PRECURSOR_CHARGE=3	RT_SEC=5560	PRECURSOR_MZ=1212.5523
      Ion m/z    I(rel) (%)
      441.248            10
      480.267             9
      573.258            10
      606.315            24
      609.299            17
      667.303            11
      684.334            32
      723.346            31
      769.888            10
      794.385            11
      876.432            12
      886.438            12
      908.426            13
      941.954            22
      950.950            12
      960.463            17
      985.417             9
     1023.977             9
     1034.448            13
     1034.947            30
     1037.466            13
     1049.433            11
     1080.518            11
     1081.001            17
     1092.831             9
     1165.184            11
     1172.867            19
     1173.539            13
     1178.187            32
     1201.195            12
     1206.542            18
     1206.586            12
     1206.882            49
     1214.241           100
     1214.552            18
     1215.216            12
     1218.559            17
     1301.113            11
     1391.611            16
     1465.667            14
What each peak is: y3 (480.267), y4 (609.299), b7-H2O (667.303), y5 (723.346), b15^2+ (769.888), y6 (794.385), y7 (908.426), y8 (1037.466), y17^2+ (1049.433), b21^2+ (1081.001), y30^3+ (1165.184), precursor-H2O^3+ (1206.542), precursor-NH3^3+ (1206.882), b23^2+ (1218.559)
Candidate: AAQDEAVGFATNHIIMTMGSDFQYENANEWFK
ID confidence: 0.85
Lower-ranked matches: none in contention
Chemical formula: C161H231N41O52S2
Calculated monoisotopic mass: 3634.6133 Da
Precursor mass error: +6.0 ppm
Share of listed intensity explained: 33%
Bond coverage: 10 of 31
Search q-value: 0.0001
Order taken from the database: Q3-I15, M16-D21, F22-Q23, W30-K32

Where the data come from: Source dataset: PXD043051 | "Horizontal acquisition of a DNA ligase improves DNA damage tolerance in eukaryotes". Organism of origin: Adineta vaga. Conditions of this sample: material: whole animal soluble protein extract. Cleaved with trypsin. Instrument of acquisition: timsTOF Pro.